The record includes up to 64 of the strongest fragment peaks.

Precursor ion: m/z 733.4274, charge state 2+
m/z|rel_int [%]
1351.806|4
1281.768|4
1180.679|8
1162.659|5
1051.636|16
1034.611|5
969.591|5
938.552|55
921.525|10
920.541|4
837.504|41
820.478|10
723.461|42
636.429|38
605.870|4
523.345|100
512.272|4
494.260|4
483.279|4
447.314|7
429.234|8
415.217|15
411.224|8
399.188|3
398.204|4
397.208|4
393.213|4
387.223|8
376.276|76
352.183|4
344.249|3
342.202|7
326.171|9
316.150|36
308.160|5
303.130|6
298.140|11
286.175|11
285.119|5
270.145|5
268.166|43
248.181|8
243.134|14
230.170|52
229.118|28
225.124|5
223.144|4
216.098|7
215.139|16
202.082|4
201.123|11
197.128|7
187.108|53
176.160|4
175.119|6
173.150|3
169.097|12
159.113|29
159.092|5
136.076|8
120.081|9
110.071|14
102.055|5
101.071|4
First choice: VSVELTNSLFK[TMT6plex]
Estimated confidence: 99%
Mods: a TMT 6/10/11-plex tag on K11 | Theoretical neutral mass: 1464.8391 Da | Mass error: +0.8 ppm | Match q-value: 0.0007 | Taxon: Homo sapiens
Peaks accounted for: [(102.055, "E immonium"), (120.081, "F immonium"), (159.113, "a2"), (169.097, "b2-H2O"), (187.108, "b2"), (197.128, "internal LT-H2O"), (201.123, "internal SL"), (202.082, "internal NS"), (215.139, "internal LT"), (216.098, "internal TN"), (225.124, "internal EL-H2O"), (229.118, "internal VE"), (230.170, "intact tag"), (243.134, "internal EL"), (268.166, "b3-H2O"), (285.119, "internal TNS-H2O"), (286.175, "b3"), (298.140, "internal SVE-H2O"), (303.130, "internal TNS"), (316.150, "internal SVE"), (342.202, "internal VEL"), (376.276, "y1"), (387.223, "a4"), (397.208, "b4-H2O"), (415.217, "b4"), (429.234, "internal SVEL"), (523.345, "y2"), (636.429, "y3"), (723.461, "y4"), (820.478, "y5-NH3"), (837.504, "y5"), (920.541, "y6-H2O"), (921.525, "y6-NH3"), (938.552, "y6"), (1034.611, "y7-NH3"), (1051.636, "y7"), (1162.659, "y8-H2O"), (1180.679, "y8")]

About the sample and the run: Biological source: Homo sapiens. Recorded for this sample: material: esophageal biopsy; multiplexed: Barrett's esophagus, paired adjacent normal and non-Barrett's control biopsies. Peptides were generated by digestion with trypsin. These spectra were measured on Q Exactive HF-X. Multiply charged fragments may be listed at their singly charged m/z, since the data were charge-deconvoluted.